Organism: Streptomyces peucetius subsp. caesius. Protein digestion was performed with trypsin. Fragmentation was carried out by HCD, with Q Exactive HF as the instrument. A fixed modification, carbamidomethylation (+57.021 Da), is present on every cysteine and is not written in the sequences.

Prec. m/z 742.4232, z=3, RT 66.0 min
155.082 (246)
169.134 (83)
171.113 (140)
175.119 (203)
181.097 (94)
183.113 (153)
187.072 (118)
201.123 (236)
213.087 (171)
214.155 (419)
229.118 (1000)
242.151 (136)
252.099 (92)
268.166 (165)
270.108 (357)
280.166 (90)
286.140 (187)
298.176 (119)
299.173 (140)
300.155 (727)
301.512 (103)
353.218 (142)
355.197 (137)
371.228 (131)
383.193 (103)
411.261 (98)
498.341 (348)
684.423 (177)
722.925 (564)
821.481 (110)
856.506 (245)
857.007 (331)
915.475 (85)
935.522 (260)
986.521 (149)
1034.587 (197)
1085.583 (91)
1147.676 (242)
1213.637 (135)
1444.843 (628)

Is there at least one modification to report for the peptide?
No reportable modification.

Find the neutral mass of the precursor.
Computed: 2224.248 Da. Method: (m/z − 1.00728) × 3.

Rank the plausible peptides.
* LDAVDPGLPTVLVNHWPLLR 99%

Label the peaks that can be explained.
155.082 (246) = PG internal
169.134 (83) = ?
171.113 (140) = AV internal
175.119 (203) = y1
181.097 (94) = ?
183.113 (153) = ?
187.072 (118) = DA internal
201.123 (236) = a2
213.087 (171) = DP internal
214.155 (419) = ?
229.118 (1000) = b2
242.151 (136) = ?
252.099 (92) = ?
268.166 (165) = PGL internal
270.108 (357) = DPG internal
280.166 (90) = PTV-H2O internal
286.140 (187) = DAV internal
298.176 (119) = PTV internal
299.173 (140) = ?
300.155 (727) = b3
301.512 (103) = ?
353.218 (142) = ?
355.197 (137) = ?
371.228 (131) = ?
383.193 (103) = AVDP internal
411.261 (98) = LPTV internal
498.341 (348) = y4
684.423 (177) = y5
722.925 (564) = y12++
821.481 (110) = y6
856.506 (245) = y15++
857.007 (331) = y15++ isotope
915.475 (85) = ?
935.522 (260) = y7
986.521 (149) = ?
1034.587 (197) = y8
1085.583 (91) = ?
1147.676 (242) = y9
1213.637 (135) = ?
1444.843 (628) = y12